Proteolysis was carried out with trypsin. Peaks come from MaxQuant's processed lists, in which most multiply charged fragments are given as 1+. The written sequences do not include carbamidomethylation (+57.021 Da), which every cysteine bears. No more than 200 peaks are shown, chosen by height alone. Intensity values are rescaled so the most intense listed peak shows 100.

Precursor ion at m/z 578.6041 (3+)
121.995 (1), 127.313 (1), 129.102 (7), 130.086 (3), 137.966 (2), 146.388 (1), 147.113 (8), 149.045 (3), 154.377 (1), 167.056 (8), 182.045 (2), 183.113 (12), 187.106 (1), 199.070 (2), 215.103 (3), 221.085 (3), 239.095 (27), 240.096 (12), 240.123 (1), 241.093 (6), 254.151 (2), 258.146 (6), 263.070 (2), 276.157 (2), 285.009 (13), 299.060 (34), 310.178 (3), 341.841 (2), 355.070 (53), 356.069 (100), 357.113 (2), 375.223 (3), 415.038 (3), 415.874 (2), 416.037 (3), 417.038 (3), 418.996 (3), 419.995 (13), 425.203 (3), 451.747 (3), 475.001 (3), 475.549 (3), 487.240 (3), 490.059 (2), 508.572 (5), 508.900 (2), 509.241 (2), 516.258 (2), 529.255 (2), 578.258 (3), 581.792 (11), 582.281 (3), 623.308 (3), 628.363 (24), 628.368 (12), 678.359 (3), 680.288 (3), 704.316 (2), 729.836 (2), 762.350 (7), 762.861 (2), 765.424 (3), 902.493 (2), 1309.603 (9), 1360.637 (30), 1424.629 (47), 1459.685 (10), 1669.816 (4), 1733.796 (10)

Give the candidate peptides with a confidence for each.
[Gln->pyro-Glu]-QVVDM[Oxidation]MEHHPGVVEK
Posterior probability: 85%
Lower-ranked matches: [Gln->pyro-Glu]-QVVDMM[Oxidation]EHHPGVVEK (10%)

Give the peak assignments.
* 1424.629 = y12
* 1360.637 = y12-CH4SO
* 628.368 = y6
* 183.113 = a2
* 581.792 = y10++
* 1733.796 = p
* 1309.603 = y11
* 147.113 = y1
* 129.102 = y1-H2O
* 762.350 = y13++
* 258.146 = y2-H2O
* 508.572 = y13+++
* 475.549 = y12+++
* 425.203 = b4
* 310.178 = b3
* 765.424 = y7
* 375.223 = y3
* 130.086 = y1-NH3
* 680.288 = b12++
* 451.747 = y8++
* 276.157 = y2
* 902.493 = y8
* 704.316 = y12-NH3++
* 254.151 = internal-PGV
* 729.836 = b13++
* 516.258 = y9++